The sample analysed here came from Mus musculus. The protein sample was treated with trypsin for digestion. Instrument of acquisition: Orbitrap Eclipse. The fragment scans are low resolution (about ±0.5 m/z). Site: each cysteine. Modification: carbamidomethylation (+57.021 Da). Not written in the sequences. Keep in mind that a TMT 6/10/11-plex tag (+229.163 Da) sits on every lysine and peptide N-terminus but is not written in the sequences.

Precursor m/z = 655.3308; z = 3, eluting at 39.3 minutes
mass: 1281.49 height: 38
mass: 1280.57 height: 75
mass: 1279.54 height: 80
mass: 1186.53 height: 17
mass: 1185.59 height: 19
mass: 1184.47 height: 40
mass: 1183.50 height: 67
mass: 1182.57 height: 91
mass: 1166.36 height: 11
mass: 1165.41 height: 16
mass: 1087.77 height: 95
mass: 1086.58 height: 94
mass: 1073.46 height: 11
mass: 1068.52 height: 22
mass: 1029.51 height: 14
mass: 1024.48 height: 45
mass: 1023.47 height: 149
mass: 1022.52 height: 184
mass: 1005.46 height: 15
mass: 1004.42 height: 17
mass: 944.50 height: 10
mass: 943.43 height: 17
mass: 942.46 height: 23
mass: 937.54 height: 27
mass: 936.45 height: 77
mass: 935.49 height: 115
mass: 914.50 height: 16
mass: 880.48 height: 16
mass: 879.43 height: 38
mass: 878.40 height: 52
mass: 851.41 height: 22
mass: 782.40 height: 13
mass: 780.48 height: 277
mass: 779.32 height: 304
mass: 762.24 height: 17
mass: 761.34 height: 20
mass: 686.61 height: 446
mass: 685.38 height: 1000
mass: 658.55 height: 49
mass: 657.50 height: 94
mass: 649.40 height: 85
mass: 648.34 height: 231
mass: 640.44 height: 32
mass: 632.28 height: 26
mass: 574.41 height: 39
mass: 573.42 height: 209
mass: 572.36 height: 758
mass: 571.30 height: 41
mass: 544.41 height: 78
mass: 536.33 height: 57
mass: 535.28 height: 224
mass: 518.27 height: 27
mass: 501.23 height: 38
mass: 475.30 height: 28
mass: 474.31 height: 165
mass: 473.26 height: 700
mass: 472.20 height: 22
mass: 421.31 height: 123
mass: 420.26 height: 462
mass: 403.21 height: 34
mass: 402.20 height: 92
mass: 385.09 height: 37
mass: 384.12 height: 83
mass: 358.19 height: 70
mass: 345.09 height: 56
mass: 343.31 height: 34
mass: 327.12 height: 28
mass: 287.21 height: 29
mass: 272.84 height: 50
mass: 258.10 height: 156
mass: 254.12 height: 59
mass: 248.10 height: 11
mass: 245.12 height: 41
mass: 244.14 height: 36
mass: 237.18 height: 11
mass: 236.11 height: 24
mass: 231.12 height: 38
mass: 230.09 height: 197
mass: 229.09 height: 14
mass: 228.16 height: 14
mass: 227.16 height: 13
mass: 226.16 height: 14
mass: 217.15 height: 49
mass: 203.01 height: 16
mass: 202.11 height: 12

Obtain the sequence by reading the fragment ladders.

The precursor has m/z 655.3308 and charge 3+, which gives a neutral mass of 1962.971 Da.

In the y series, reading runs from the C-terminus and begins at water plus a proton (19.018):
y 420.26: +401.24 = an unresolved gap
y 535.28: +115.02 = D
y 648.34: +113.06 = L/I
y 779.32: +130.98 = M
y 878.40: +99.08 = V
y 935.49: +57.09 = G
y 1022.52: +87.03 = S
y 1182.57: +160.05 = C(+57.02)
y 1279.54: +96.97 = P
Beyond the last y ion, up to the whole peptide (MH+): 684.44 = an unresolved gap

The b ladder begins at 1.007 (a proton) and is read from the N-terminus:
b1 358.19: +357.18 = Q with the terminal +229.16
b2 473.26: +115.07 = D
b3 572.36: +99.10 = V
b4 685.38: +113.02 = L/I
b6 942.46: +257.08 = a gap that fits A + W, or C(+57.02) + P, or E + Q, or R + T (order open)
b7 1029.51: +87.05 = S
b8 1086.58: +57.07 = G

Combined: QDVLPCSGVMLD[401.24]. These steps give only the mass of each gap. Read L as L or I.

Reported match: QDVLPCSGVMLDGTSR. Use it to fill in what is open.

401.24: GTSR, 401.202 by calculation
Calculated mass 1962.971 Da; observed 1962.971 Da.

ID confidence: 99%
Fragment annotation:
420.26,y4
535.28,y5
648.34,y6
779.32,y7
878.40,y8
935.49,y9
1022.52,y10
1182.57,y11
1279.54,y12
640.44,y12++
358.19,b1
473.26,b2
572.36,b3
685.38,b4
942.46,b6
1029.51,b7
1086.58,b8
244.14,y2-H2O
245.12,y2-NH3
402.20,y4-H2O
518.27,y5-NH3
1068.52,b8-H2O
657.50,a4
421.31,y4 M+1
474.31,b2 M+1
536.33,y5 M+1
573.42,b3 M+1
649.40,y6 M+1
879.43,y8 M+1
936.45,y9 M+1
943.43,b6 M+1
1023.47,y10 M+1
1183.50,y11 M+1
1280.57,y12 M+1